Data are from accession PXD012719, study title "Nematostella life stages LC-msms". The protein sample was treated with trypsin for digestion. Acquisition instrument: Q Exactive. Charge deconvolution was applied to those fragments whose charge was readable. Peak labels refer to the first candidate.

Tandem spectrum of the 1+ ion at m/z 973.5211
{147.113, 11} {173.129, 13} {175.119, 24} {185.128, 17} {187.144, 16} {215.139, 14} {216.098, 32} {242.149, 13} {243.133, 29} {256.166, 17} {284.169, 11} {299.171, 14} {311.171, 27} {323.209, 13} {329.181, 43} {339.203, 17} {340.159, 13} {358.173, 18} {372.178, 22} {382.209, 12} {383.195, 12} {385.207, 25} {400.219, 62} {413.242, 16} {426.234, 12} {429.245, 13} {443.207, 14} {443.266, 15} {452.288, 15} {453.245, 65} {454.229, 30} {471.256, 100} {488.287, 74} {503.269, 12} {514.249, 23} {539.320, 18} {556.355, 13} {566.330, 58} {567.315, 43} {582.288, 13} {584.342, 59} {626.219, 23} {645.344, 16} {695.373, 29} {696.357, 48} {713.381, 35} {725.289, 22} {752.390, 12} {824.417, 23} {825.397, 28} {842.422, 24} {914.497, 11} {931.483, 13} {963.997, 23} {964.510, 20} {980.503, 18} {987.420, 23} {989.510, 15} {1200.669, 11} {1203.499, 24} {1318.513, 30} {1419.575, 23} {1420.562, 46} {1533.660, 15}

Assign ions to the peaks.
- internal-IA, 185.128
- internal-TI-28, 187.144
- internal-TI, 215.139
- b2, 216.098
- y2-18, 243.133
- internal-IAA, 256.166
- b3, 329.181
- y3-18, 372.178
- b4-18, 382.209
- b4-17, 383.195
- internal-AALE, 385.207
- b4, 400.219
- b5-18, 453.245
- b5-17, 454.229
- b5, 471.256
- y4, 503.269
- b6-18, 566.330
- b6-17, 567.315
- b6, 584.342
- y6, 645.344
- b7-18, 695.373
- b7-17, 696.357
- b7, 713.381
- b8-18, 824.417
- b8-17, 825.397
- b8, 842.422

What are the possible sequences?
NTIAALEEL
Confidence: confident, 99%
Competing matches: none in contention